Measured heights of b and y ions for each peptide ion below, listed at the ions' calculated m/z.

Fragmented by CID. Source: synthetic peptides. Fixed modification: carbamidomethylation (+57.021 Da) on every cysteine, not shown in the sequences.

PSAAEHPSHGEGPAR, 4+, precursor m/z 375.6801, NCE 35
172.108	40	y3 2+
175.119	40	y1
185.092	40	b2
200.619	40	y4 2+
246.156	40	y2
256.129	50	b3
293.651	30	y6 2+
297.138	320	b6 2+
303.151	230	y9 3+
305.475	140	b9 3+
324.483	100	b10 3+
327.166	20	b4
343.209	100	y3
345.664	50	b7 2+
348.837	190	y10 3+
362.180	180	y7 2+
367.497	400	b11 3+
386.504	70	b12 3+
389.180	10	b8 2+
391.851	30	y11 3+
400.230	380	y4
405.696	50	y8 2+
415.530	140	y12 3+
418.855	40	b13 3+
439.209	470	y13 3+
442.534	20	b14 3+
454.223	999	y9 2+
456.209	140	b5
457.709	100	b9 2+
468.220	959	y14 3+
486.220	20	b10 2+
522.752	60	y10 2+
529.273	50	y5
550.741	30	b11 2+
579.252	50	b12 2+
586.294	100	y6
587.273	50	y11 2+
593.268	60	b6
622.792	140	y12 2+

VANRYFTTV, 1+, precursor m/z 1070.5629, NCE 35
441.257	130	b4
604.320	50	b5
751.389	30	b6
786.414	30	y6
852.436	50	b7
900.457	50	y7
953.484	130	b8
971.495	999	y8

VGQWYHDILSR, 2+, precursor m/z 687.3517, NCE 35
262.151	70	y2
285.156	140	b3
370.706	100	y6 2+
375.235	190	y3
386.182	10	b6 2+
443.696	70	b7 2+
452.238	50	y7 2+
471.235	150	b4
488.319	420	y4
500.238	10	b8 2+
545.277	250	y8 2+
556.780	50	b9 2+
600.296	829	b10 2+
603.346	500	y5
609.307	200	y9 2+
634.298	140	b5
637.817	759	y10 2+
740.405	999	y6
771.357	180	b6
886.384	220	b7
903.468	899	y7
999.468	110	b8
1089.548	370	y8
1112.552	100	b9
1199.584	40	b10
1217.606	20	y9

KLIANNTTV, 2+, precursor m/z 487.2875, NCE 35
219.134	288	y2
242.186	58	b2
320.182	58	y3
355.270	557	b3
378.224	115	b7 2+
426.307	192	b4
428.748	826	b8 2+
434.225	192	y4
540.350	173	b5
548.267	115	y5
619.305	461	y6
654.393	115	b6
732.389	115	y7
755.441	557	b7
845.473	19	y8
856.489	999	b8

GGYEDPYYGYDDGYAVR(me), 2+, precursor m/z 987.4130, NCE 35
359.240	60	y3
407.156	40	b4
486.725	10	y8 2+
522.183	170	b5
579.325	110	y5
619.236	20	b6
694.352	90	y6
726.825	440	y12 2+
782.299	220	b7
784.339	190	y13 2+
809.379	240	y7
848.860	60	y14 2+
930.392	80	y15 2+
945.362	649	b8
958.902	10	y16 2+
972.442	160	y8
1002.384	70	b9
1029.464	999	y9
1165.447	140	b10
1192.527	390	y10
1280.474	40	b11
1355.590	70	y11
1395.501	60	b12
1452.643	719	y12
1567.670	130	y13
1615.586	70	b14
1686.623	20	b15
1785.692	50	b16

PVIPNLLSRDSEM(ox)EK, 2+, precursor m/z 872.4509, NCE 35
276.155	10	y2
310.213	70	b3
423.191	70	y3
521.308	20	b5
552.233	20	y4
612.300	20	y10 2+
634.392	40	b6
639.265	180	y5
661.359	20	b12 2+
669.322	30	y11 2+
717.848	999	y12 2+
734.877	30	b13 2+
747.476	20	b7
754.292	40	y6
774.390	370	y13 2+
799.398	160	b14 2+
823.925	50	y14 2+
834.508	20	b8
910.393	30	y7
990.609	40	b9
997.425	80	y8
1105.636	280	b10
1110.510	80	y9
1192.668	20	b11
1223.594	20	y10
1321.711	150	b12
1337.637	30	y11
1434.689	380	y12
1468.746	20	b13
1547.773	10	y13
1597.789	30	b14

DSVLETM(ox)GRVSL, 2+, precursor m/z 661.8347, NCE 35
219.134	200	y2
302.135	100	b3
318.202	110	y3
415.219	110	b4
474.303	50	y4
503.237	250	b9 2+
511.271	170	y9 2+
531.325	330	y5
544.261	190	b5
552.771	370	b10 2+
560.805	140	y10 2+
596.287	999	b11 2+
604.321	70	y11 2+
645.309	60	b6
678.360	110	y6
779.408	360	y7
792.344	120	b7
849.366	30	b8
908.451	320	y8
1005.467	460	b9
1021.535	220	y9
1104.535	809	b10
1191.567	30	b11

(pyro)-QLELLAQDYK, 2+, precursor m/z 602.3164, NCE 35
225.123	20	b2
310.176	40	y2
354.166	90	b3
425.203	120	y3
425.737	40	y7 2+
467.250	410	b4
490.258	50	y8 2+
546.800	20	y9 2+
553.262	320	y4
580.334	839	b5
624.299	999	y5
651.371	290	b6
737.383	330	y6
779.430	30	b7
850.467	80	y7
894.457	20	b8
1057.520	60	b9